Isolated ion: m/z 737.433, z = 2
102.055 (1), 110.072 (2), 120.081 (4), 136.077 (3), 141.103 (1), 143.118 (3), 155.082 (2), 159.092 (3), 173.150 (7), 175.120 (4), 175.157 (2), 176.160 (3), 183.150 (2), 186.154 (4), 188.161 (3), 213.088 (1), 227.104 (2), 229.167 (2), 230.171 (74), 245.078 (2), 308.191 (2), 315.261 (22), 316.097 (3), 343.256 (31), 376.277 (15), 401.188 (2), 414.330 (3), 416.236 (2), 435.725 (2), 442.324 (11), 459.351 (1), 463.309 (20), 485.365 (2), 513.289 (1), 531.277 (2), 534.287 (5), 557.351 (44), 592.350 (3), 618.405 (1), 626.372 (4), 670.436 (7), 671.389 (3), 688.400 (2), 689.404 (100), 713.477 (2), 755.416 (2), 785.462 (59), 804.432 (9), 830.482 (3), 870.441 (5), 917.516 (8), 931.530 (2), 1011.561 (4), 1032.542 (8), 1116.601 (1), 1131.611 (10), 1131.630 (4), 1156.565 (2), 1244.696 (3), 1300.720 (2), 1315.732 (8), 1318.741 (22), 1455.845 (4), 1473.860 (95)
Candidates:
* [+229.1629]-IVDIDPESK[+229.1629], 99%
Modified residues: a TMT 6/10/11-plex tag on the N-terminus and a TMT 6/10/11-plex tag on K9
Chemical formula: C60[13C]8H114N12[15N]2O21
Calculated mass: 1472.8492 Da
Bonds covered: 8 of 8
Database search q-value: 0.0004
Protein's organism: Cupriavidus necator
Neutral mass: 1472.851 Da
Matched peaks: {"Imm-E": 102.055, "internal DP": 213.088, "internal PE": 227.104, "tag ion": 230.171, "a1": 315.261, "b1": 343.256, "y1": 376.277, "a2": 414.330, "b2": 442.324, "y2": 463.309, "b3": 557.351, "y3": 592.350, "b4": 670.436, "y4-H2O": 671.389, "y4": 689.404, "b5": 785.462, "y5": 804.432, "y6": 917.516, "b7": 1011.561, "y7": 1032.542, "y8": 1131.611, "prec": 1473.860}

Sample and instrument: Source species: Cupriavidus necator H16. Proteolysis was carried out with trypsin. What were the spectra measured on? Q Exactive. Fragment m/z values are singly charged equivalents where a charge could be assigned, and as recorded otherwise.